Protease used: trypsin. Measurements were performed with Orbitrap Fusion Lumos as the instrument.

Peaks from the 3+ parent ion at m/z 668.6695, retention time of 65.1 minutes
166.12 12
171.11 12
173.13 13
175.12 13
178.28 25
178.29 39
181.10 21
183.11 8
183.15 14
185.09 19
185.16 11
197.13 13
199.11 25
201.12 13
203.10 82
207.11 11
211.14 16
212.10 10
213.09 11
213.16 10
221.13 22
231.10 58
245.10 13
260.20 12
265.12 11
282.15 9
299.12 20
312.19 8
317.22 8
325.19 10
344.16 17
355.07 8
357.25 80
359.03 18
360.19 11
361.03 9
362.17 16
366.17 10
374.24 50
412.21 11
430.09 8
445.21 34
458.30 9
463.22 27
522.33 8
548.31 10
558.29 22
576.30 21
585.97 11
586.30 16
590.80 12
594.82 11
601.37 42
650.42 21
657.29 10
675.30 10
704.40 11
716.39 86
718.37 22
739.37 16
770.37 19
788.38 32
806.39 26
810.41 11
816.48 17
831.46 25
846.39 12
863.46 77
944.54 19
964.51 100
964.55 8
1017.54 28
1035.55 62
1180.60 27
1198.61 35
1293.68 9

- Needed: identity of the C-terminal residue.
  Lysine (K)

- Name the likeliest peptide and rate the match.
  TEPTYTLYATFDNIGGLK [very high]

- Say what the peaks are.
  m/z 171.11: internal IG
m/z 181.10: internal PT-H2O
m/z 199.11: internal PT
m/z 203.10: a(2)
m/z 213.09: b(2)-H2O
m/z 231.10: b(2)
m/z 260.20: y(2)
m/z 265.12: internal TY
m/z 317.22: y(3)
m/z 344.16: internal PTY-H2O
m/z 362.17: internal PTY
m/z 366.17: internal TYT
m/z 374.24: y(4)
m/z 463.22: internal PTYT
m/z 576.30: internal PTYTL
m/z 590.80: y(11)-H2O++
m/z 601.37: y(6)
m/z 675.30: b(6)-H2O
m/z 716.39: y(7)
m/z 739.37: internal PTYTLY
m/z 788.38: b(7)-H2O
m/z 806.39: b(7)
m/z 863.46: y(8)
m/z 964.51: y(9)
m/z 1017.54: y(10)-H2O
m/z 1035.55: y(10)
m/z 1180.60: y(11)-H2O
m/z 1198.61: y(11)
m/z 1293.68: y(12)-H2O

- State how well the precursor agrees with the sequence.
  Calculated m/z 668.6702 implies an error of -1.0 ppm.